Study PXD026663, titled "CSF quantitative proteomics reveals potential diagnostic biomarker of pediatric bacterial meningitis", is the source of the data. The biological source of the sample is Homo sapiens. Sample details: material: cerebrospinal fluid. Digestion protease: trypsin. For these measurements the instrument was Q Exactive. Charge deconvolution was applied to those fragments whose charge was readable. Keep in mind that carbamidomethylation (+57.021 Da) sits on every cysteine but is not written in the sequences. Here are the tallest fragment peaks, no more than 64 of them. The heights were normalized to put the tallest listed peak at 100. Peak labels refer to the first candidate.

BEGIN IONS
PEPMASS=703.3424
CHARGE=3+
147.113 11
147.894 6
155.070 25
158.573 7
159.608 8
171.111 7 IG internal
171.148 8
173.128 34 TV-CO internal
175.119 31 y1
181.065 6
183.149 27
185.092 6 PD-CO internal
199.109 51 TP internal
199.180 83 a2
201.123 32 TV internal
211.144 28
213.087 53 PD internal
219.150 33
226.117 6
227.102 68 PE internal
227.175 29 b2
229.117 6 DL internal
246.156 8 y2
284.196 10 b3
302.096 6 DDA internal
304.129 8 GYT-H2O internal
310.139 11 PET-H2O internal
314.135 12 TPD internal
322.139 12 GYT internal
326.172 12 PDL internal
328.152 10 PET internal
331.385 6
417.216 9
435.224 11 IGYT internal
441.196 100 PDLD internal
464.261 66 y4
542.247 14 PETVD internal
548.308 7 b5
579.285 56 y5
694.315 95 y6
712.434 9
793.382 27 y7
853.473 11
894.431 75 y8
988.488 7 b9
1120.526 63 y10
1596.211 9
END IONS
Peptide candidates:
1) IIGYTPDLDPETVDDAFAR: near certain, 99%
Modifications: none
Error: -2.7 ppm
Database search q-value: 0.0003
Protein match: 72 kDa type IV collagenase (MMP2, P08253)
Residues: 128-146
Residues whose order the peaks leave open: Y4-T5, P6-D9, P10-E11, A16-F17